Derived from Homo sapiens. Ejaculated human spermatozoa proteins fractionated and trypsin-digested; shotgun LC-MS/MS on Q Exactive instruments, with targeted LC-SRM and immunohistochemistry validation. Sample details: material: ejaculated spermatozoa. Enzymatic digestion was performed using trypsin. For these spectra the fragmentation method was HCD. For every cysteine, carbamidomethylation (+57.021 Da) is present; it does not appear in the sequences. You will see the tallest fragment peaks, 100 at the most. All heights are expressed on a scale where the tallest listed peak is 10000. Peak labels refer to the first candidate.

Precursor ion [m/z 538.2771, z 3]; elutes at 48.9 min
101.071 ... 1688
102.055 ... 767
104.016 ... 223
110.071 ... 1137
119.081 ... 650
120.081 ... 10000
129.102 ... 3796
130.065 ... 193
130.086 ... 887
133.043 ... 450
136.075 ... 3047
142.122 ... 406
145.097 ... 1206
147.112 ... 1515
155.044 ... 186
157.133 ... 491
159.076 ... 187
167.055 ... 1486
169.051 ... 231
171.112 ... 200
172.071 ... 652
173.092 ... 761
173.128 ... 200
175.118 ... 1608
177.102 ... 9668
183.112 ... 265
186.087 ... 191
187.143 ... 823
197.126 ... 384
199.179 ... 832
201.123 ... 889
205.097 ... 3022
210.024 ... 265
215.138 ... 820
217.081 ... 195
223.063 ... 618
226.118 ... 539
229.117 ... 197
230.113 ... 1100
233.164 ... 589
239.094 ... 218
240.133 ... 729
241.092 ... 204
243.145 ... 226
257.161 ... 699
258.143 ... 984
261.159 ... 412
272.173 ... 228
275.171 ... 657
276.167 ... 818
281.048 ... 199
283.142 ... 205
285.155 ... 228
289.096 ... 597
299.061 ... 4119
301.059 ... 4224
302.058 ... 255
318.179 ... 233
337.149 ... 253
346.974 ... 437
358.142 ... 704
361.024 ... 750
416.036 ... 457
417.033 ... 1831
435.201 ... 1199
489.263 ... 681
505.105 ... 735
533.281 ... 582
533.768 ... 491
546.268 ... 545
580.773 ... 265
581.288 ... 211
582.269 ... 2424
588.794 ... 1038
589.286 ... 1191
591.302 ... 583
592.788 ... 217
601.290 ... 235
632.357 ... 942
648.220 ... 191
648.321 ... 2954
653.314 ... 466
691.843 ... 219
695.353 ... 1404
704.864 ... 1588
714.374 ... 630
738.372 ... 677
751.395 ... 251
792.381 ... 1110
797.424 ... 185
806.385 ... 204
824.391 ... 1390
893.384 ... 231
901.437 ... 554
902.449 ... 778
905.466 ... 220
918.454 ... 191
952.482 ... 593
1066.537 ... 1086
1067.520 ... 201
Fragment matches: 120.081 (imm(F)) | 177.102 (a2) | 129.102 (y1-18) | 205.097 (b2) | 648.321 (y10(2+)) | 582.269 (y4) | 101.071 (imm(Q)) | 704.864 (y11(2+)) | 147.112 (y1) | 695.353 (y5) | 824.391 (y6) | 435.201 (y3) | 589.286 (y9-17(2+)) | 230.113 (int(TQ)) | 1066.537 (y8) | 588.794 (y9-18(2+)) | 258.143 (y2-17) | 130.086 (y1-17) | 187.143 (int(LT-28)) | 215.138 (int(LT)) | 102.055 (imm(E)) | 257.161 (y2-18) | 275.171 (y2) | 289.096 (int(CQ)) | 952.482 (y7) | 233.164 (int(FL-28)) | 901.437 (b8-17) | 533.768 (y8(2+)) | 133.043 (imm(C(cam))) | 261.159 (int(FL)) | 197.126 (int(LT-18)) | 318.179 (b3) | 243.145 (int(NK)) | 806.385 (y6-18)
Match: GFLTQNKEIFCQK, high
Modifications: only the fixed ones
Formula: C72H113N19O21S
Monoisotopic mass: 1611.8079 Da
Matched intensity: 56%
Cleavages seen: 10 of 12
Species: Homo sapiens
Residues the ladder does not order: G1-F2, T4-Q5